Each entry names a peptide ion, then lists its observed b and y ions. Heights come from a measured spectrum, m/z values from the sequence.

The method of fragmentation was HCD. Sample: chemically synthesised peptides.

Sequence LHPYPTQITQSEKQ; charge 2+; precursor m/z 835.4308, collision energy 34
147.0764 = 40 <y1>,
251.1503 = 999 <b2>,
275.1714 = 100 <y2>,
348.2030 = 40 <b3>,
404.2140 = 20 <y3>,
491.2460 = 40 <y4>,
511.2664 = 30 <b4>,
580.3013 = 60 <y10 2+>,
619.3046 = 30 <y5>,
661.8329 = 20 <y11 2+>,
710.3594 = 20 <y12 2+>,
720.3522 = 100 <y6>,
833.4363 = 50 <y7>,
837.4254 = 20 <b7>,
950.5094 = 20 <b8>,
961.4949 = 20 <y8>,
1062.5426 = 30 <y9>,
1159.5953 = 220 <y10>,
1322.6587 = 30 <y11>,
1395.6903 = 20 <b12>,
1419.7114 = 270 <y12>

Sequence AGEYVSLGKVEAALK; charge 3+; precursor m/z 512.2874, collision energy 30
129.0659 = 480 <b2>,
147.1128 = 240 <y1>,
258.1085 = 320 <b3>,
260.1969 = 130 <y2>,
331.2340 = 50 <y3>,
379.7422 = 30 <y7 2+>,
402.2711 = 120 <y4>,
408.2529 = 210 <y8 2+>,
464.7949 = 200 <y9 2+>,
508.3109 = 999 <y10 2+>,
520.2402 = 10 <b5>,
531.3137 = 110 <y5>,
557.8452 = 659 <y11 2+>,
630.3821 = 180 <y6>,
639.3768 = 779 <y12 2+>,
703.8981 = 360 <y13 2+>,
732.4089 = 809 <y14 2+>,
758.4771 = 60 <y7>,
815.4985 = 300 <y8>,
928.5826 = 80 <y9>,
1015.6146 = 270 <y10>,
1114.6830 = 40 <y11>,
1204.6208 = 20 <b12>

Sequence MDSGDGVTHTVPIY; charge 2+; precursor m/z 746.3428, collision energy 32
182.0812 = 460 <y1>,
247.0747 = 470 <b2>,
295.1652 = 270 <y2>,
334.1067 = 110 <b3>,
392.2180 = 999 <y3>,
501.2033 = 90 <b10 2+>,
550.7375 = 70 <b11 2+>,
599.2639 = 80 <b12 2+>,
662.2450 = 30 <b7>,
729.3930 = 30 <y6>,
900.3516 = 120 <b9>,
986.5306 = 50 <y9>,
1001.3993 = 380 <b10>,
1100.4677 = 569 <b11>,
1197.5205 = 50 <b12>,
1245.6110 = 70 <y12>,
1310.6045 = 70 <b13>,
1360.6379 = 60 <y13>

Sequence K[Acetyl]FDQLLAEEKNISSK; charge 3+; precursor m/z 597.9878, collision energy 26
147.1128 = 30 <y1>,
234.1448 = 40 <y2>,
318.1812 = 120 <b2>,
321.1768 = 50 <y3>,
338.7030 = 20 <y6 2+>,
394.2211 = 60 <b6 2+>,
403.2243 = 40 <y7 2+>,
429.7396 = 10 <b7 2+>,
433.2082 = 50 <b3>,
467.7456 = 30 <y8 2+>,
503.2642 = 100 <y9 2+>,
548.3038 = 50 <y5>,
559.8062 = 90 <y10 2+>,
561.2667 = 70 <b4>,
616.3483 = 90 <y11 2+>,
674.3508 = 120 <b5>,
676.3988 = 50 <y6>,
679.8512 = 30 <b11 2+>,
680.3776 = 100 <y12 2+>,
736.3932 = 10 <b12 2+>,
737.8910 = 999 <y13 2+>,
787.4349 = 50 <b6>,
805.4414 = 70 <y7>,
811.4252 = 470 <y14 2+>,
858.4720 = 20 <b7>,
934.4840 = 90 <y8>,
987.5146 = 20 <b8>,
1005.5211 = 160 <y9>,
1118.6052 = 50 <y10>,
1231.6892 = 10 <y11>

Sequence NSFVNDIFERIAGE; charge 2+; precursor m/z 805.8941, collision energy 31
148.0604 = 200 <y1>,
202.0822 = 320 <b2>,
205.0819 = 160 <y2>,
276.1190 = 80 <y3>,
349.1506 = 999 <b3>,
448.2191 = 140 <b4>,
545.3042 = 220 <y5>,
611.7962 = 120 <b10 2+>,
674.3468 = 260 <y6>,
677.2889 = 50 <b6>,
821.4152 = 649 <y7>,
934.4993 = 340 <y8>,
1049.5262 = 240 <y9>,
1163.5691 = 809 <y10>,
1222.5851 = 100 <b10>,
1262.6376 = 490 <y11>,
1409.7059 = 100 <y12>

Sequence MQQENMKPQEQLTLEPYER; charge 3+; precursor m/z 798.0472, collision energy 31
175.1190 = 120 <y1>,
282.6425 = 20 <y4 2+>,
304.1616 = 20 <y2>,
445.6966 = 20 <b7 2+>,
454.2296 = 40 <y7 2+>,
467.2249 = 30 <y3>,
494.2230 = 20 <b8 2+>,
558.2523 = 30 <b9 2+>,
564.2776 = 919 <y4>,
622.7736 = 60 <b10 2+>,
686.8029 = 40 <b11 2+>,
693.3203 = 519 <y5>,
743.3448 = 160 <b12 2+>,
751.8779 = 110 <y12 2+>,
762.2909 = 40 <b6>,
793.8687 = 30 <b13 2+>,
806.4043 = 519 <y6>,
890.3859 = 689 <b7>,
907.4520 = 999 <y7>,
1020.5360 = 430 <y8>,
1115.4972 = 130 <b9>,
1148.5946 = 200 <y9>,
1244.5398 = 100 <b10>,
1277.6372 = 100 <y10>,
1372.5984 = 60 <b11>,
1485.6825 = 20 <b12>

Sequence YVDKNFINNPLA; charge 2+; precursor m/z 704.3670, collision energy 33
203.1390 = 170 <y2>,
263.1390 = 340 <b2>,
300.1918 = 999 <y3>,
378.1660 = 100 <b3>,
384.1898 = 20 <b6 2+>,
414.2347 = 90 <y4>,
440.7318 = 10 <b7 2+>,
497.7533 = 110 <b8 2+>,
506.2609 = 80 <b4>,
528.2776 = 20 <y5>,
554.7747 = 230 <b9 2+>,
603.3011 = 160 <b10 2+>,
620.3038 = 170 <b5>,
641.3617 = 10 <y6>,
767.3723 = 240 <b6>,
880.4564 = 210 <b7>,
994.4993 = 200 <b8>,
1108.5422 = 360 <b9>,
1145.5950 = 50 <y10>

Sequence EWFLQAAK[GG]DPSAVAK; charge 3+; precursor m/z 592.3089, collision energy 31
147.1128 = 130 <y1>,
159.1128 = 10 <y3 2+>,
218.1499 = 230 <y2>,
286.6738 = 170 <y6 2+>,
316.1292 = 160 <b2>,
317.2183 = 90 <y3>,
344.1872 = 20 <y7 2+>,
388.2554 = 70 <y4>,
463.1976 = 60 <b3>,
465.2562 = 260 <y8 2+>,
475.2875 = 80 <y5>,
500.7747 = 190 <y9 2+>,
536.2933 = 210 <y10 2+>,
572.3402 = 999 <y6>,
576.2817 = 20 <b4>,
600.3226 = 160 <y11 2+>,
656.8646 = 230 <y12 2+>,
687.3672 = 539 <y7>,
730.3988 = 180 <y13 2+>,
823.4385 = 20 <y14 2+>,
929.5051 = 140 <y8>,
1000.5422 = 170 <y9>,
1071.5793 = 220 <y10>,
1199.6378 = 30 <y11>

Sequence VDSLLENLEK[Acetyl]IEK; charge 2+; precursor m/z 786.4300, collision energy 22
147.1128 = 150 <y1>,
215.1026 = 80 <b2>,
276.1554 = 240 <y2>,
302.1347 = 160 <b3>,
389.2395 = 180 <y3>,
415.2187 = 210 <b4>,
528.3028 = 280 <b5>,
559.3450 = 220 <y4>,
579.3243 = 60 <y9 2+>,
635.8663 = 60 <y10 2+>,
657.3454 = 160 <b6>,
679.3823 = 270 <y11 2+>,
688.3876 = 330 <y5>,
736.8958 = 60 <y12 2+>,
771.3883 = 70 <b7>,
801.4716 = 200 <y6>,
884.4724 = 140 <b8>,
915.5146 = 549 <y7>,
1013.5150 = 80 <b9>,
1044.5571 = 999 <y8>,
1157.6412 = 639 <y9>,
1183.6205 = 110 <b10>,
1270.7253 = 50 <y10>,
1296.7046 = 110 <b11>,
1357.7573 = 80 <y11>,
1425.7472 = 100 <b12>,
1472.7843 = 20 <y12>

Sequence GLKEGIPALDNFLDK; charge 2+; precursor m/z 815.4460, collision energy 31
147.1128 = 50 <y1>,
171.1128 = 10 <b2>,
262.1397 = 60 <y2>,
299.2078 = 30 <b3>,
375.2238 = 20 <y3>,
428.2504 = 230 <b4>,
485.2718 = 80 <b5>,
522.2922 = 20 <y4>,
598.3559 = 310 <b6>,
636.3351 = 70 <y5>,
730.3932 = 200 <y13 2+>,
751.3621 = 50 <y6>,
786.9352 = 20 <y14 2+>,
864.4462 = 50 <y7>,
879.5298 = 20 <b9>,
935.4833 = 20 <y8>,
994.5568 = 20 <b10>,
1032.5360 = 999 <y9>,
1145.6201 = 50 <y10>,
1202.6416 = 200 <y11>,
1331.6842 = 120 <y12>,
1368.7522 = 20 <b13>

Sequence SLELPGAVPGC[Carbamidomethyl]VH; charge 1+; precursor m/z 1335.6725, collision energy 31
156.0768 = 90 <y1>,
201.1234 = 30 <b2>,
255.1452 = 30 <y2>,
330.1660 = 70 <b3>,
415.1758 = 30 <y3>,
443.2500 = 30 <b4>,
472.1973 = 20 <y4>,
569.2501 = 999 <y5>,
668.3185 = 80 <y6>,
767.4298 = 50 <b8>,
796.3770 = 20 <y8>,
893.4298 = 210 <y9>,
1006.5139 = 30 <y10>,
1135.5564 = 10 <y11>

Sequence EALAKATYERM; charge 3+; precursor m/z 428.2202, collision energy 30
150.0583 = 110 <y1>,
201.0870 = 70 <b2>,
299.6363 = 40 <y4 2+>,
306.1594 = 150 <y2>,
314.1711 = 30 <b3>,
435.2020 = 619 <y3>,
449.7262 = 490 <y7 2+>,
485.2448 = 549 <y8 2+>,
541.7868 = 220 <y9 2+>,
577.3054 = 70 <y10 2+>,
598.2654 = 659 <y4>,
685.3879 = 60 <b7>,
699.3130 = 470 <y5>,
770.3502 = 999 <y6>,
898.4451 = 80 <y7>,
969.4822 = 40 <y8>

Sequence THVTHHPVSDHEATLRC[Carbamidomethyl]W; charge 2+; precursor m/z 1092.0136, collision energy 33
239.1139 = 320 <b2>,
338.1823 = 270 <b3>,
439.2299 = 120 <b4>,
576.2889 = 190 <b5>,
713.3478 = 519 <b6>,
735.8433 = 90 <y12 2+>,
804.3728 = 100 <y13 2+>,
806.3978 = 110 <y6>,
923.4261 = 220 <y15 2+>,
972.9603 = 160 <y16 2+>,
1072.4993 = 609 <y8>,
1111.5280 = 160 <b10>,
1274.5582 = 120 <y10>,
1470.6794 = 999 <y12>,
1607.7383 = 200 <y13>,
1744.7972 = 130 <y14>

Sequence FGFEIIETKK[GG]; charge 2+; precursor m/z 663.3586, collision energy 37
205.0972 = 729 <b2>,
261.1557 = 689 <y1>,
352.1656 = 470 <b3>,
389.2507 = 859 <y2>,
481.2082 = 440 <b4>,
490.2984 = 999 <y3>,
594.2922 = 50 <b5>,
619.3409 = 649 <y4>,
732.4250 = 979 <y5>,
845.5091 = 460 <y6>,
974.5517 = 230 <y7>,
1178.6416 = 80 <y9>